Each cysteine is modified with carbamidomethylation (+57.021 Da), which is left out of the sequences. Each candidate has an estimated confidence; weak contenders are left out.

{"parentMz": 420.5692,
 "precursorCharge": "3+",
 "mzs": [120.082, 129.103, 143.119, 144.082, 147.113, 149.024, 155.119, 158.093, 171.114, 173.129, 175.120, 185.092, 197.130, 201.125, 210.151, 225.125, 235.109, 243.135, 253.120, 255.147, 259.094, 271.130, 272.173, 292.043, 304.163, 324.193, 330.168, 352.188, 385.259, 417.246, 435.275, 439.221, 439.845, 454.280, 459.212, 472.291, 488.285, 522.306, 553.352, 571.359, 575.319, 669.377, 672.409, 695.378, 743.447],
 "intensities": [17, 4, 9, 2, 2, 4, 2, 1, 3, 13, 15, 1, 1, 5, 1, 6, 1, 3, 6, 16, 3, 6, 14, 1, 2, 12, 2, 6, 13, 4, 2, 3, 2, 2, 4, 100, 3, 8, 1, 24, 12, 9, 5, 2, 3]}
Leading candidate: TVEEIISALER, 99%
Mods: none
Elemental formula: C54H94N14O20
Mass error: +7.0 ppm
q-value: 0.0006
Fragment matches:
  175.12 y1
  173.13 a2
  575.32 y5
  201.13 b2
  417.25 y3
  459.21 b4
  488.29 y4
  304.16 y2
  330.17 b3
  158.09 y1-17

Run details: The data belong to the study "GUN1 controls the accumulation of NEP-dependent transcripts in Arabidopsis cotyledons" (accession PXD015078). Taxonomy: Arabidopsis thaliana. Sample details: strain: Col-0; genotype: wild type; material: seedlings (cotyledons); treatment: lincomycin; time: 6 days after sowing; extract: soluble protein fraction. For digestion, trypsin was used. Measured on Q Exactive.